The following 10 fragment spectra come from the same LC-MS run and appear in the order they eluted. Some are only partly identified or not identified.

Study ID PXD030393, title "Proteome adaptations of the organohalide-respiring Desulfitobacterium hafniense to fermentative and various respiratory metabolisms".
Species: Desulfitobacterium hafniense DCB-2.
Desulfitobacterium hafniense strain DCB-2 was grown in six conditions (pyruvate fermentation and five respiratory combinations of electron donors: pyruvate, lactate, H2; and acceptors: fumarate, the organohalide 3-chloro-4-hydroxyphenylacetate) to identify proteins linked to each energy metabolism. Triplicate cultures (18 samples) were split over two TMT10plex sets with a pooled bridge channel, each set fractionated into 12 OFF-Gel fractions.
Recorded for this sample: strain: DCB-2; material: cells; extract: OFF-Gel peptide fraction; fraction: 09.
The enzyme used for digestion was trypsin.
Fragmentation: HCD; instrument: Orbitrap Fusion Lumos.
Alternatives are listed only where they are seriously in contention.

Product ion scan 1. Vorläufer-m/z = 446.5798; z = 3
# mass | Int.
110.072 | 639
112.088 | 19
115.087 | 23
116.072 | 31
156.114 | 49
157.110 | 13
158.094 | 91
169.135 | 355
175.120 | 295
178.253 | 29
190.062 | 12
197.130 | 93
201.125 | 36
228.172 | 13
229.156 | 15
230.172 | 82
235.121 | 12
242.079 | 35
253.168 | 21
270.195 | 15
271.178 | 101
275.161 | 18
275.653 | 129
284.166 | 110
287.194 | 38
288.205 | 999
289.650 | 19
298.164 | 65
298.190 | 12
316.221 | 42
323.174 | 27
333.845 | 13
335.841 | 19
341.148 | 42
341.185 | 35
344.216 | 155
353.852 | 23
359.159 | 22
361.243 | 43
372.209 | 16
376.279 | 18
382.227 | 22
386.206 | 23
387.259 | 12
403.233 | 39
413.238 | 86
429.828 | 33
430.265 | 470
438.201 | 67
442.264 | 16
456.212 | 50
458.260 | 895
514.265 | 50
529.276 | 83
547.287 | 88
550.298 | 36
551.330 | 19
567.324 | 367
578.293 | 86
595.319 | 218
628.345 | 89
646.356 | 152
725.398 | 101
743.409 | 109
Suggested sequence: no confident match

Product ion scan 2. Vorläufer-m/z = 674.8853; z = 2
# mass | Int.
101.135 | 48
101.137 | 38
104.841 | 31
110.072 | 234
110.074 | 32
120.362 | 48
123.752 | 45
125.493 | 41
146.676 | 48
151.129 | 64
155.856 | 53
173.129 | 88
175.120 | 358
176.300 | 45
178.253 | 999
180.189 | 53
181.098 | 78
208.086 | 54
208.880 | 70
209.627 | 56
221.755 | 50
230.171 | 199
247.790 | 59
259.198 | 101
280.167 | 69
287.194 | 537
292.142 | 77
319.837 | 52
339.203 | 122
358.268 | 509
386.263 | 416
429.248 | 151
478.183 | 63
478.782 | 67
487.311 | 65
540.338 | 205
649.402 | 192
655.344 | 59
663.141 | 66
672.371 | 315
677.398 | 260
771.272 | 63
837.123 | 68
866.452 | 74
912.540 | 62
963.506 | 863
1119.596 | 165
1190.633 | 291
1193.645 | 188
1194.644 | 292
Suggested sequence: (tmt)-GVPGHPTVAER
Confidence: confident
Interpreted peaks:
110.072	immonium H
175.120	y1
230.171	cleaved tag
259.198	a1
287.194	b1
292.142	internal-PGH
339.203	b5²⁺
358.268	a2
386.263	b2
429.248	b7-H2O²⁺
478.782	b8-H2O²⁺
540.338	b4
649.402	a5
655.344	y6-NH3
672.371	y6
677.398	b5
866.452	y8
963.506	y9

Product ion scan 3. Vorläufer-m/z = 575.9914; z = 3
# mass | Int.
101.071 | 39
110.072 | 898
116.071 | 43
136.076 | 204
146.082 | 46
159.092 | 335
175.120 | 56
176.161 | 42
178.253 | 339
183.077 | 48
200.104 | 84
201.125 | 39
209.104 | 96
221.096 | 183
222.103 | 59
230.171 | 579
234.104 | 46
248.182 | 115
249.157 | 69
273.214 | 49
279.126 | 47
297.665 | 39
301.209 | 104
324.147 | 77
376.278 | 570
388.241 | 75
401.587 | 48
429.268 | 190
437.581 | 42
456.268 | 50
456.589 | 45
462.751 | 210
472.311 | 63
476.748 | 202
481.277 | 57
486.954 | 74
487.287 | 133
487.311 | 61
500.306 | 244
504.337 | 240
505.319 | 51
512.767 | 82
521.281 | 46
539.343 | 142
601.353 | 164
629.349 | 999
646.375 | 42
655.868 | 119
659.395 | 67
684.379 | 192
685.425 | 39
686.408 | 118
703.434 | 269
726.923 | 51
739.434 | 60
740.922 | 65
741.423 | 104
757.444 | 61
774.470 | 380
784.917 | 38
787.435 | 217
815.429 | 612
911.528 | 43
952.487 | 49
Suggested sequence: (tmt)-AQAEWHAQAQK(tmt)
Confidence: leaning
Interpreted peaks:
101.071	immonium Q
110.072	immonium H
159.092	immonium W
200.104	internal-QA
209.104	internal-HA
230.171	cleaved tag
273.214	a1
301.209	b1
324.147	internal-WH
376.278	y1
429.268	b2
456.268	y6²⁺
472.311	a3
476.748	b6²⁺
487.311	y2-NH3
500.306	b3
504.337	y2
601.353	a4
629.349	b4
685.425	y4-H2O
686.408	y4-NH3
703.434	y4
757.444	y5-NH3
774.470	y5
787.435	a5
815.429	b5
911.528	y6
952.487	b6

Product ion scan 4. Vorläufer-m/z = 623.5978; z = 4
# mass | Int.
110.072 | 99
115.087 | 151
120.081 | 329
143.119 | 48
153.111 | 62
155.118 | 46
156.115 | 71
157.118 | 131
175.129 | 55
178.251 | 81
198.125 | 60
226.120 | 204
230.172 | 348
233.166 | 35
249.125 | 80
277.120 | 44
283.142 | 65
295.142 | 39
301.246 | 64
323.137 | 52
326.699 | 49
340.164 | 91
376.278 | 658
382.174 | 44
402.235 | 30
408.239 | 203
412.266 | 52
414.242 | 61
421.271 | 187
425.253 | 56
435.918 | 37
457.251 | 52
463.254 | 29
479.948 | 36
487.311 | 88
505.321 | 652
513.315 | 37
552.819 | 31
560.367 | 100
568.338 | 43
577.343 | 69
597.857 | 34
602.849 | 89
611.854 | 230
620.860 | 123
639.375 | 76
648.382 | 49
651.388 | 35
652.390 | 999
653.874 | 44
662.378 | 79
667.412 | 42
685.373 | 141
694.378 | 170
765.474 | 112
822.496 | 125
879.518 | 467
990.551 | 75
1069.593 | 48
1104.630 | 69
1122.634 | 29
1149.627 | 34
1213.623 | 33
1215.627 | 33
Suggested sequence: (tmt)-H(ox)TK(tmt)PSQSM(ox)PQGGIFEK(tmt)
Confidence: leaning
Interpreted peaks:
110.072	immonium H
120.081	immonium F
198.125	internal-PQ-CO
226.120	internal-PQ
230.172	cleaved tag
249.125	internal-FE-CO
277.120	internal-FE
283.142	internal-PQG
326.699	y3²⁺
340.164	internal-PQGG
376.278	y1
412.266	b3-H2O²⁺
414.242	b7³⁺
421.271	b3²⁺
463.254	b8³⁺
487.311	y2-H2O
505.321	y2
513.315	b5²⁺
552.819	y8²⁺
568.338	b6-H2O²⁺
577.343	b6²⁺
611.854	b7-H2O²⁺
620.860	b7²⁺
652.390	y3
685.373	b8-H2O²⁺
694.378	b8²⁺
765.474	y4
822.496	y5
879.518	y6
990.551	y7-NH3
1104.630	y8

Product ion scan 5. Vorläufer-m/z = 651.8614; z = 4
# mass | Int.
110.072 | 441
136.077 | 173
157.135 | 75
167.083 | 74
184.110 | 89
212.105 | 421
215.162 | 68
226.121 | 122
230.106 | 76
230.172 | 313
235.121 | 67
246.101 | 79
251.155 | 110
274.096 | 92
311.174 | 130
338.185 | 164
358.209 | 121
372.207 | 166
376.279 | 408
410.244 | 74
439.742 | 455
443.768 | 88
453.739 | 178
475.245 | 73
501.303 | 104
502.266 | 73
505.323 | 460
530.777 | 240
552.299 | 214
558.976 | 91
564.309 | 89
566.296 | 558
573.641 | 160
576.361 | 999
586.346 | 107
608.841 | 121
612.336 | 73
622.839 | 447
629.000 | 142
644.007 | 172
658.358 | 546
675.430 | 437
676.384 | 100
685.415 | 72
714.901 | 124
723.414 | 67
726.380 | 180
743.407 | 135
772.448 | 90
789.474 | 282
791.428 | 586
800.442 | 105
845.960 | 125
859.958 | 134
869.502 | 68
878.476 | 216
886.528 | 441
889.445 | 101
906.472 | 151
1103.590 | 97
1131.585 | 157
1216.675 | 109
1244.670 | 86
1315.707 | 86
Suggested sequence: (tmt)-RDQNYPGAIAIH(ox)HPNVAEK(tmt)
Confidence: fairly confident
Interpreted peaks:
110.072	immonium H
136.077	immonium Y
184.110	internal-PN-CO
212.105	internal-PN
226.121	internal-PGA
230.172	cleaved tag
235.121	internal-HP
251.155	b2²⁺
311.174	internal-PNV
338.185	internal-AIH(ox)
372.207	b4²⁺
376.279	y1
410.244	internal-PGAIA
443.768	y6²⁺
453.739	b5²⁺
475.245	internal-AIH(ox)H
501.303	b2
502.266	b6²⁺
505.323	y2
530.777	b7²⁺
566.296	b8²⁺
573.641	b13³⁺
576.361	y3
612.336	b3-NH3
622.839	b9²⁺
644.007	b15³⁺
658.358	b10²⁺
675.430	y4
714.901	b11²⁺
726.380	b4-NH3
743.407	b4
772.448	y5-NH3
789.474	y5
791.428	b12²⁺
859.958	b13²⁺
869.502	y6-NH3
878.476	a5
886.528	y6
889.445	b5-NH3
906.472	b5
1103.590	a8
1131.585	b8
1216.675	a9
1244.670	b9
1315.707	b10

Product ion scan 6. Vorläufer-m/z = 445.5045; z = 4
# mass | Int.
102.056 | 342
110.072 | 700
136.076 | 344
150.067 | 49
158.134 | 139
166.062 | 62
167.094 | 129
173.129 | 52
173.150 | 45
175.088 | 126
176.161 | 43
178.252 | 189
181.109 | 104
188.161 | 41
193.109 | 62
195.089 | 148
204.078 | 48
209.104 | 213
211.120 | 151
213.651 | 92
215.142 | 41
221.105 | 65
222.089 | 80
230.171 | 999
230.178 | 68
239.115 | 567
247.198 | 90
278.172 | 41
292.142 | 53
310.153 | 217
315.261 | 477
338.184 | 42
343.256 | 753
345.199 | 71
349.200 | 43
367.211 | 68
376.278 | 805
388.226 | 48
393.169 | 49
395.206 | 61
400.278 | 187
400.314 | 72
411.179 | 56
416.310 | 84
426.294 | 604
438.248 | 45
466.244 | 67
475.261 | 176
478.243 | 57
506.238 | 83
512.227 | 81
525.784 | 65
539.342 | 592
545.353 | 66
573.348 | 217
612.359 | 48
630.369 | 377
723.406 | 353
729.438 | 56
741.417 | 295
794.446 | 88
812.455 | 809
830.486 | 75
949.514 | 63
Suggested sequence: (tmt)-ITEGVTHAW(ox)YK(tmt)
Confidence: leaning
Interpreted peaks:
102.056	immonium E
110.072	immonium H
136.076	immonium Y
181.109	internal-HA-CO
209.104	internal-HA
211.120	internal-TH-CO
221.105	internal-TH-H2O
230.171	cleaved tag
239.115	internal-TH
292.142	internal-THA-H2O
310.153	internal-THA
315.261	a1
338.184	internal-VTH
343.256	b1
376.278	y1
395.206	internal-GVTH
411.179	internal-HAW(ox)
416.310	a2
426.294	b2-H2O
475.261	y5²⁺
512.227	internal-THAW(ox)
525.784	y6²⁺
539.342	y2
545.353	a3
573.348	b3
612.359	b4-H2O
630.369	b4
723.406	y3-H2O
729.438	b5
741.417	y3
794.446	y4-H2O
812.455	y4
830.486	b6
949.514	y5

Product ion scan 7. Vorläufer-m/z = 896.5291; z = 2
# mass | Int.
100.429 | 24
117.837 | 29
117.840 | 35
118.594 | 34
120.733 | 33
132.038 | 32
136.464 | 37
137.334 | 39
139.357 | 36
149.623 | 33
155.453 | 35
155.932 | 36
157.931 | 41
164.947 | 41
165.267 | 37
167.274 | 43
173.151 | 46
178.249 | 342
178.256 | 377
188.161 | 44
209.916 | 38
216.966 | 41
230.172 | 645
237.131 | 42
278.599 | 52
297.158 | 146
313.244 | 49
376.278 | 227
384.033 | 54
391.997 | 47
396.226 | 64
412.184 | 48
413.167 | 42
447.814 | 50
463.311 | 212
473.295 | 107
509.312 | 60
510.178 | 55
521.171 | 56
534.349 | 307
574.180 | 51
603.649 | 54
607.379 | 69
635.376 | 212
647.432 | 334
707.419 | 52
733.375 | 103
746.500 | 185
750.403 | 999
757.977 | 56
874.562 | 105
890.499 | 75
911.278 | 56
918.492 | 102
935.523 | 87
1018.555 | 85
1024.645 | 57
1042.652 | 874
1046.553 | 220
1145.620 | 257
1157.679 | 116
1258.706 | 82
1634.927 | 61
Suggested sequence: NYK(tmt)DPAQVLASK(tmt)
Confidence: confident
Interpreted peaks:
230.172	cleaved tag
297.158	internal-PAQ
376.278	y1
396.226	internal-PAQV
412.184	internal-DPAQ
463.311	y2
473.295	internal-K(tmt)D
509.312	internal-PAQVL
534.349	y3
607.379	a3
635.376	b3
647.432	y4
733.375	b4-NH3
746.500	y5
750.403	b4
757.977	y10²⁺
874.562	y6
890.499	a6
918.492	b6
1018.555	a7
1024.645	y8-H2O
1042.652	y8
1046.553	b7
1145.620	b8
1157.679	y9
1258.706	b9

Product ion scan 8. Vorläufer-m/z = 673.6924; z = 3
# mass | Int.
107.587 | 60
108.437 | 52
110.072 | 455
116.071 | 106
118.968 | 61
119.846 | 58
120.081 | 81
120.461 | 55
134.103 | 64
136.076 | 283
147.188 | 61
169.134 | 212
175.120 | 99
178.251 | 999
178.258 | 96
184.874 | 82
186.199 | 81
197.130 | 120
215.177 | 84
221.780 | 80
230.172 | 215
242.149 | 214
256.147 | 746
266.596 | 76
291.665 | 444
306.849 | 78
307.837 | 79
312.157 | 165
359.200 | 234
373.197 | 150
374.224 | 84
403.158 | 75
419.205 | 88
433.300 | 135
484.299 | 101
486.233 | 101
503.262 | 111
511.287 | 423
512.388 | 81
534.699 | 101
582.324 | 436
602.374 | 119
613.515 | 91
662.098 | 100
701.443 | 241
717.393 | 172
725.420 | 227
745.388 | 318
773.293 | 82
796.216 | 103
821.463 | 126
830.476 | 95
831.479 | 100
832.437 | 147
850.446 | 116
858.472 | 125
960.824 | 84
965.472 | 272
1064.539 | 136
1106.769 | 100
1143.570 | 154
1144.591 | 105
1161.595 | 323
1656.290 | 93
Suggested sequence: (tmt)-SGHAYIPVDFSLP(ox)SQR
Confidence: leaning
Interpreted peaks:
110.072	immonium H
120.081	immonium F
136.076	immonium Y
169.134	internal-PV-CO
175.120	y1
197.130	internal-PV
230.172	cleaved tag
256.147	b3²⁺
291.665	b4²⁺
312.157	internal-PVD
373.197	b5²⁺
374.224	b2
486.233	y4-NH3
503.262	y4
511.287	b3
582.324	b4
717.393	a5
745.388	b5
830.476	a6
831.479	a6 isotope
832.437	y7-H2O
850.446	y7
858.472	b6
965.472	y8
1064.539	y9
1161.595	y10

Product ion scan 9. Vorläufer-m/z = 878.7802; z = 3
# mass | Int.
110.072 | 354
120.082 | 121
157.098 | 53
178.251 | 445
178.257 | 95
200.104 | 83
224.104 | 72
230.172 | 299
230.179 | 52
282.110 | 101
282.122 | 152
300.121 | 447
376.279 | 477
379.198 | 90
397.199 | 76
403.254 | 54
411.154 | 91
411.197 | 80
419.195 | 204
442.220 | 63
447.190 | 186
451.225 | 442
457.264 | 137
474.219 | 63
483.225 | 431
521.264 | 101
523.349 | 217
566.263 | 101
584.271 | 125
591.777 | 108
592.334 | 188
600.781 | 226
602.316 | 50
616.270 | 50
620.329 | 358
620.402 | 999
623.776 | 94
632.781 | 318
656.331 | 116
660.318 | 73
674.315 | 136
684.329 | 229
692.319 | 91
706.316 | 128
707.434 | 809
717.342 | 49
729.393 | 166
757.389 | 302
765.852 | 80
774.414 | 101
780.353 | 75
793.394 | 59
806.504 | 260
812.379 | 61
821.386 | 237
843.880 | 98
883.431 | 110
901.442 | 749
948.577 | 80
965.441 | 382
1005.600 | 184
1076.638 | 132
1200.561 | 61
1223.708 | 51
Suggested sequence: (tmt)-GM(ox)SYH(ox)QPSDFFAGAAVSPFK(tmt)
Confidence: tentative
Interpreted peaks:
110.072	immonium H
120.082	immonium F
200.104	internal-AGA
230.172	cleaved tag
282.110	internal-PSD-H2O
282.122	internal-H(ox)Q
300.121	internal-PSD
376.279	y1
419.195	b5²⁺
447.190	internal-PSDF
457.264	b3-CH4SO
474.219	b6-H2O²⁺
483.225	b6²⁺
521.264	b3
523.349	y2
566.263	b8-H2O²⁺
620.329	b4-CH4SO
620.402	y3
623.776	b9-H2O²⁺
632.781	b9²⁺
656.331	a4
684.329	b4
706.316	b10²⁺
707.434	y4
806.504	y5
843.880	b13²⁺
901.442	b6-CH4SO
948.577	y7
965.441	b6
1005.600	y8
1076.638	y9
1200.561	b9-CH4SO
1223.708	y10

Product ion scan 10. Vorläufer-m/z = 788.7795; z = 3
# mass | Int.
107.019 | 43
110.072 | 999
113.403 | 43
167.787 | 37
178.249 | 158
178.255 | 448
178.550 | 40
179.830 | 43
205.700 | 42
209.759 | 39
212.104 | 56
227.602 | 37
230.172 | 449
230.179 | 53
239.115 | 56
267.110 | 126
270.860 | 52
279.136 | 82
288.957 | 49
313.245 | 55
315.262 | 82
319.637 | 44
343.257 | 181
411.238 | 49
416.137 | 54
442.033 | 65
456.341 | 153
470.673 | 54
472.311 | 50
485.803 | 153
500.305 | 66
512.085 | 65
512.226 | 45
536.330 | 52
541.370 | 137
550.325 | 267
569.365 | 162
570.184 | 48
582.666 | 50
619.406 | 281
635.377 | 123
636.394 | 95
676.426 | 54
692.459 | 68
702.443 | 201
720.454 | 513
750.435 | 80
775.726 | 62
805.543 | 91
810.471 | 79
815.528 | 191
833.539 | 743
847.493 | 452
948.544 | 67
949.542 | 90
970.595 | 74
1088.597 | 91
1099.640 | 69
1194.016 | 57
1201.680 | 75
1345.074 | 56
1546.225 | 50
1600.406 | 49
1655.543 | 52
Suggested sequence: (tmt)-IIYTLHELGM(ox)TPNK(tmt)PY
Confidence: confident
Interpreted peaks:
110.072	immonium H
212.104	internal-PN
230.172	cleaved tag
239.115	internal-HE-CO
267.110	internal-HE
279.136	y2
315.262	a1
343.257	b1
456.341	b2
472.311	internal-NK(tmt)
485.803	b6²⁺
550.325	b7²⁺
569.365	internal-PNK(tmt)
619.406	b3
635.377	b9²⁺
636.394	y3
692.459	a4
702.443	b4-H2O
720.454	b4
750.435	y4
805.543	a5
815.528	b5-H2O
833.539	b5
847.493	y5
948.544	y6
970.595	b6
1088.597	y8-CH4SO
1099.640	b7
1201.680	y9-CH4SO